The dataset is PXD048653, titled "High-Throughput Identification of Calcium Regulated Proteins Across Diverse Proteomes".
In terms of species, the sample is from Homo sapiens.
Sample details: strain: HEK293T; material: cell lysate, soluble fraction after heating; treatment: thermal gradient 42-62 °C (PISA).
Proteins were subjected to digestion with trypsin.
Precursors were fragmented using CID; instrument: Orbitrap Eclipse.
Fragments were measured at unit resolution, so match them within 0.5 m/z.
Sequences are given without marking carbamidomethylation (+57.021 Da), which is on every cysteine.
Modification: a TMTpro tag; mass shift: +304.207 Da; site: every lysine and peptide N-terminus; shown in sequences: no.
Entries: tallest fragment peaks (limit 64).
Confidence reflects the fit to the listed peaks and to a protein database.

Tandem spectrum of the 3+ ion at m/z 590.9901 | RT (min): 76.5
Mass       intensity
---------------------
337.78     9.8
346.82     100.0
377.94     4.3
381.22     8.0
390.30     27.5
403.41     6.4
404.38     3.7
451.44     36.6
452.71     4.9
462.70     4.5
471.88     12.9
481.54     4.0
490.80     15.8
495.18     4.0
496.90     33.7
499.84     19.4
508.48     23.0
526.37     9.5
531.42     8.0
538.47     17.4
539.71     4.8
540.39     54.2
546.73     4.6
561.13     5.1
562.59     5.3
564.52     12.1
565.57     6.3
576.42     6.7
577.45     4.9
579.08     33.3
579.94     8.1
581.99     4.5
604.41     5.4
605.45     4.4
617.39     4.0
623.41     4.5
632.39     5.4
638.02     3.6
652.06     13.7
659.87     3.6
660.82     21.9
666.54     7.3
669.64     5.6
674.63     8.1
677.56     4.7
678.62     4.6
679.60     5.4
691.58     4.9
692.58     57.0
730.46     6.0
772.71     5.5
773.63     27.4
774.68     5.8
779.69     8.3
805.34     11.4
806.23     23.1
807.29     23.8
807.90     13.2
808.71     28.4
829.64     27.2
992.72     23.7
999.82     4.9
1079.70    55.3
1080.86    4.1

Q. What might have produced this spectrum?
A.
* DVFYYSPSGK [99%]

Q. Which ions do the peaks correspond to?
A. y1 +K at 451.44; y2 +G at 508.48; y4 +PS at 692.58; y4++ at 346.82; y5 +S at 779.69; y5++ at 390.30; y6++ +Y at 471.88; b3 +DVF at 666.54; b4 +Y at 829.64; b5 +Y at 992.72; b5++ at 496.90; b6 +S at 1079.70; b6++ at 540.39; b9++ +PSG at 660.82; y4-H2O at 674.63; b6-H2O++ at 531.42; b8-H2O++ at 623.41; b9-H2O++ at 652.06; b6 M+1 at 1080.86

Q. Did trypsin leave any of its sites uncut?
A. The peptide contains none.

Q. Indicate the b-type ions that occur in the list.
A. b3, b4, b5, b6 and b9.

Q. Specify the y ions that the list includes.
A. y1, y2, y4, y5 and y6.

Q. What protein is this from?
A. Methyl-CpG-binding domain protein 3 (MBD3, O95983), residues 32 to 41.